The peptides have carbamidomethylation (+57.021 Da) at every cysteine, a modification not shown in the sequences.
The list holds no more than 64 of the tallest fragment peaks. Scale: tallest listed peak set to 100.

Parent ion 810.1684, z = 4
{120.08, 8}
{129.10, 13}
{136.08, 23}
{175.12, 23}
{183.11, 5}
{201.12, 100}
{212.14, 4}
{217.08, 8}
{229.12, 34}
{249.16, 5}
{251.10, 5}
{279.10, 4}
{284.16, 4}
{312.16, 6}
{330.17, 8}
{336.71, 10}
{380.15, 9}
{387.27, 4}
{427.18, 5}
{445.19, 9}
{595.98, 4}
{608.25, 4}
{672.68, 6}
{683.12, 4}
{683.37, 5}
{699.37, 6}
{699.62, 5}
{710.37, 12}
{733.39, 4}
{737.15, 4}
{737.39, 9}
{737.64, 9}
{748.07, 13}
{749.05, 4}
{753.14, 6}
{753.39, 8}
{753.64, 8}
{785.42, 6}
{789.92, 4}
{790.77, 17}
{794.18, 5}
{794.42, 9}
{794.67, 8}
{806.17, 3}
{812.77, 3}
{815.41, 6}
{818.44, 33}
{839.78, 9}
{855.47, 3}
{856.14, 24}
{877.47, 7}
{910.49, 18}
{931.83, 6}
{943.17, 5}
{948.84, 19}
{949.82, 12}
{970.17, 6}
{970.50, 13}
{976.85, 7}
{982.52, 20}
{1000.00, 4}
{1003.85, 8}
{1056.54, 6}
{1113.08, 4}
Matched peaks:
immonium F	120.08
immonium Y	136.08
y1	175.12
a2	201.12
internal-TD	217.08
b2	229.12
internal-YS	251.10
internal-DY	279.10
b3-H2O	312.16
b3	330.17
y5++	336.71
internal-TDY	380.15
y3	387.27
b4-H2O	427.18
b4	445.19
y15+++	595.98
b5	608.25
y17+++	672.68
y18+++	710.37
y19+++	748.07
y25++++	753.14
y25++++ iso1	753.39
y25++++ iso2	753.64
y20+++	790.77
y14++	815.41
y21+++	839.78
y7-NH3	855.47
y22+++	877.47
y23+++	931.83
y24+++	970.17
y24+++ iso1	970.50
y17-NH3++	1000.00
y25+++	1003.85
y18-NH3++	1056.54
y19-NH3++	1113.08
Candidate sequences:
1. DLTDYLM[Oxidation]KILTERGYSFTTTAEREIVR - 99%
Modifications: oxidation on M7
Molecular formula: C142H229N37O47S
Theoretical neutral mass: 3236.6387 Da
Mass error: +1.8 ppm
Cleavages seen: 14 of 26
Precursor neutral mass: 3236.644 Da
Order taken from the database: D1-L2, T11-E12, G14-E22, R23-E24, I25-V26

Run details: Biological source: Homo sapiens. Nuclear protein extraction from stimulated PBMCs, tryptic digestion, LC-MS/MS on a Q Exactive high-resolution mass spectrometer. Sample conditions: material: peripheral blood mononuclear cells; treatment: inflammatory stimulation; extract: nuclear proteins; method: Q Exactive LC-MS/MS. The proteins were cleaved with trypsin. The experiment used HCD for fragmentation.